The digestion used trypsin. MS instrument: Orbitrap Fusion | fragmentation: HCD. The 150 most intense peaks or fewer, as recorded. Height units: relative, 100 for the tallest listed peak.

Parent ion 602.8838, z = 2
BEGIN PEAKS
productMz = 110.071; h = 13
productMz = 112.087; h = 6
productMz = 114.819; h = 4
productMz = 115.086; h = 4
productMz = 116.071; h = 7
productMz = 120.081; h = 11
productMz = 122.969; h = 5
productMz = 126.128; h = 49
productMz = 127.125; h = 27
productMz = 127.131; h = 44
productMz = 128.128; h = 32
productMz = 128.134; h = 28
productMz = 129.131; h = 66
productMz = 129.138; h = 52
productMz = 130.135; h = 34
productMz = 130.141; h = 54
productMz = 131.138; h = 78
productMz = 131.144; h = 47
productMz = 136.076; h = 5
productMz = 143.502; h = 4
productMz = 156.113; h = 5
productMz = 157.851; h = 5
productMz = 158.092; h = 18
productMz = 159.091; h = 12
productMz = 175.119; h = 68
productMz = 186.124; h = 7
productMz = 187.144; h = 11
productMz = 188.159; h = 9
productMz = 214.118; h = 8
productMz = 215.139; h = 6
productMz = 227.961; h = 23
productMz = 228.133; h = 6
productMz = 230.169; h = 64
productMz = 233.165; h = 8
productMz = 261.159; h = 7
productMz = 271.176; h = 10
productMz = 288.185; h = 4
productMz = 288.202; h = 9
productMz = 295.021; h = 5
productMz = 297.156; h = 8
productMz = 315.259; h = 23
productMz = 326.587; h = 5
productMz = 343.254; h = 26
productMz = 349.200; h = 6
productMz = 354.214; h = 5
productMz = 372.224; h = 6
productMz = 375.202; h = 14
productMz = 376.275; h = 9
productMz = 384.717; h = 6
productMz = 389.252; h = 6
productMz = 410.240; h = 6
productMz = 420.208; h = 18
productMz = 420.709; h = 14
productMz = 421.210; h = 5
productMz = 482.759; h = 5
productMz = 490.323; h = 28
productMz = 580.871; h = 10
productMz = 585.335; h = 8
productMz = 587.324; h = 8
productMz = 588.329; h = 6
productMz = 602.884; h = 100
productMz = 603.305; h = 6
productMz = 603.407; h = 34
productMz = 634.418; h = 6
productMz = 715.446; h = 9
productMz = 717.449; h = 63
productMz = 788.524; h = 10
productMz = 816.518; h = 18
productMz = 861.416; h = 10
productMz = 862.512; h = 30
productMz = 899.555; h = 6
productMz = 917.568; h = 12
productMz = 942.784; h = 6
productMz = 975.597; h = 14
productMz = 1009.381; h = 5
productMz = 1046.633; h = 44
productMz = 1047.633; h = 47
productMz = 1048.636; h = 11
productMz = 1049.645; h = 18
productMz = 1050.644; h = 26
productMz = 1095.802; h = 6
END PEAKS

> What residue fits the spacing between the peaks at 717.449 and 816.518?
The observed gap, 99.069, agrees with the residue mass of valine (V), 99.068.

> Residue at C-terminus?
R = arginine.

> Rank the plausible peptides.
#1 [TMT6plex]-IFLNVTLR (prob. 99%)

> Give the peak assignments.
175.119 is y(1), 288.202 is y(2), 389.252 is y(3), 715.446 is y(6), 862.512 is y(7), 343.254 is b(1), 490.323 is b(2), 717.449 is b(4), 816.518 is b(5), 917.568 is b(6), 158.092 is y(1)-NH3, 271.176 is y(2)-NH3, 372.224 is y(3)-NH3, 585.335 is y(5)-NH3, 899.555 is b(6)-H2O, 315.259 is a(1), 788.524 is a(5), 602.884 is p++, 186.124 is NV-CO internal, 187.144 is TL-CO internal, 214.118 is NV internal, 215.139 is TL internal, 228.133 is LN internal, 233.165 is FL-CO internal, 261.159 is FL internal, 375.202 is FLN internal, 112.087 is imm(R-NH3), 120.081 is imm(F), 230.169 is tag ion, 126.128 is tag reporter, 127.125 is tag reporter, 127.131 is tag reporter, 128.128 is tag reporter, 128.134 is tag reporter, 129.131 is tag reporter, 129.138 is tag reporter, 130.135 is tag reporter, 130.141 is tag reporter, 131.138 is tag reporter, 131.144 is tag reporter